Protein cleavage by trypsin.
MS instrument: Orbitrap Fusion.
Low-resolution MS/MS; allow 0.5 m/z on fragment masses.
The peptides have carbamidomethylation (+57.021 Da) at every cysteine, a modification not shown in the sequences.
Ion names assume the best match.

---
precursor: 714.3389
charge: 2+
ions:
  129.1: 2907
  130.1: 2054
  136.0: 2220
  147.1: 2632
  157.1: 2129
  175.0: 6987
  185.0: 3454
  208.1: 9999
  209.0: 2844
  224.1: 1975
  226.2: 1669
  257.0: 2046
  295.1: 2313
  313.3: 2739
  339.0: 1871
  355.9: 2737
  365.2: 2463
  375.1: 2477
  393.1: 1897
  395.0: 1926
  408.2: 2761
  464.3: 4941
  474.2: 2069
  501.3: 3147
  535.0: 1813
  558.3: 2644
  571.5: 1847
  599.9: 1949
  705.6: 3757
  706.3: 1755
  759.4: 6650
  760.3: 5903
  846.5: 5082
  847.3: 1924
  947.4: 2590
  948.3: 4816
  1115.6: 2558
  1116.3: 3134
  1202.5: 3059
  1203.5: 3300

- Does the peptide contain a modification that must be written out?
  Modifications to report: none.

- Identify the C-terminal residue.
  Arginine, symbol R.

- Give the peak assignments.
  157.1 is y1-18 | 175.0 is y1 | 208.1 is b2-18 | 226.2 is b2 | 295.1 is b3-18 | 313.3 is b3 | 393.1 is b4-17 | 464.3 is y4 | 474.2 is y9(2+) | 558.3 is y11(2+) | 705.6 is p-18(2+) | 759.4 is y7 | 846.5 is y8 | 847.3 is y8+i | 947.4 is y9 | 1115.6 is y11 | 1202.5 is y12

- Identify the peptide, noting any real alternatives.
  QPSPATSPTPSSDR - almost certain

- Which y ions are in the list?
  y1, y4, y7, y8, y9, y11 and y12.

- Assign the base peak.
  At m/z 208.1: b2-18, corresponding to the first 2 residues (QP), charge 1+ after loss of water.

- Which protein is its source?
  Neuron navigator 3 (Nav3, A0A8I6ANV3), residues 352 to 365.

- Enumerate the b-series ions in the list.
  b2 and b3.